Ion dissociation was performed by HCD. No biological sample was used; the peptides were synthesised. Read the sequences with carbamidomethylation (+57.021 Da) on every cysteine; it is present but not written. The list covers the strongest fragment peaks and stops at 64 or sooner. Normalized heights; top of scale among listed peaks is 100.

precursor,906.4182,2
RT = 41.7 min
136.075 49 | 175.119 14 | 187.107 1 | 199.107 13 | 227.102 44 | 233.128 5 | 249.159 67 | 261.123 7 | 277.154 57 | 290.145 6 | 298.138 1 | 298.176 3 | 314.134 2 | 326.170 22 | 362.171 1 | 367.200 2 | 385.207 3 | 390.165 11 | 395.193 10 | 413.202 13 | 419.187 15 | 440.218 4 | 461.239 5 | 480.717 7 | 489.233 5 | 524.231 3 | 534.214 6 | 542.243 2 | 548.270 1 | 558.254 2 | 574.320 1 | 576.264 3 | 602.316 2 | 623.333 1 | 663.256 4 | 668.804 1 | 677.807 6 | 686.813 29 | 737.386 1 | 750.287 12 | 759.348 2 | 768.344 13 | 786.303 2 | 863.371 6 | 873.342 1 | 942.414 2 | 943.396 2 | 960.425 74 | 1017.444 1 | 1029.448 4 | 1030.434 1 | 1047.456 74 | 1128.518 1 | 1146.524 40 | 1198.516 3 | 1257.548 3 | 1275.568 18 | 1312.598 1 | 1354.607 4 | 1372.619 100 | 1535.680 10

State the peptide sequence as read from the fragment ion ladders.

The neutral mass calculated from the precursor m/z 906.4182 and charge 2+ is 1810.822 Da.

Take water plus a proton (19.018) as the start and read the y series from the C-terminus:
y1 175.119: +156.101 = R
y2 290.145: +115.026 = D
y3 419.187: +129.042 = E
y4 534.214: +115.027 = D
y5 663.256: +129.042 = E
y6 750.287: +87.031 = S
y7 863.371: +113.084 = L/I
y8 960.425: +97.054 = P
y9 1047.456: +87.031 = S
y10 1146.524: +99.068 = V
y11 1275.568: +129.044 = E
y12 1372.619: +97.051 = P
y13 1535.680: +163.061 = Y
From the last y ion to the intact peptide (MH+): 276.15 = a gap (could be L/I + Y, in either order)

b series, N-terminal end first, starting from the mass of a proton (1.007):
b2 277.154: +276.147 = a gap (could be L/I + Y, in either order)
b3 440.218: +163.064 = Y

So far the sequence reads [gap 276.147]YPEVSPLSEDEDR, with masses in place of the unread parts. L = Leu or Ile.

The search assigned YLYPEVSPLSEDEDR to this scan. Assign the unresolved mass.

YL weighs 276.147, for the gap of 276.147.
The peptide's calculated mass is 1810.826 Da.

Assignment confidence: 99%
Peak annotations: {"Y immonium": 136.075, "y1": 175.119, "int(VS)": 187.107, "int(PE-28)": 199.107, "int(PE)": 227.102, "int(YP-28)": 233.128, "a2": 249.159, "int(YP)": 261.123, "b2": 277.154, "y2": 290.145, "int(SPL)": 298.176, "int(PEV)": 326.170, "int(SPLS)": 385.207, "int(YPE)": 390.165, "int(PEVS)": 413.202, "y3": 419.187, "b3": 440.218, "y8^2+": 480.717, "int(YPEV)": 489.233, "y9^2+": 524.231, "y4": 534.214, "int(PLSED)": 542.243, "y5": 663.256, "y12-18^2+": 677.807, "y12^2+": 686.813, "y6": 750.287, "y13^2+": 768.344, "y7": 863.371, "y8-18": 942.414, "y8-17": 943.396, "y8": 960.425, "y9-18": 1029.448, "y9-17": 1030.434, "y9": 1047.456, "y10-18": 1128.518, "y10": 1146.524, "y11-18": 1257.548, "y11": 1275.568, "y12-18": 1354.607, "y12": 1372.619, "y13": 1535.680}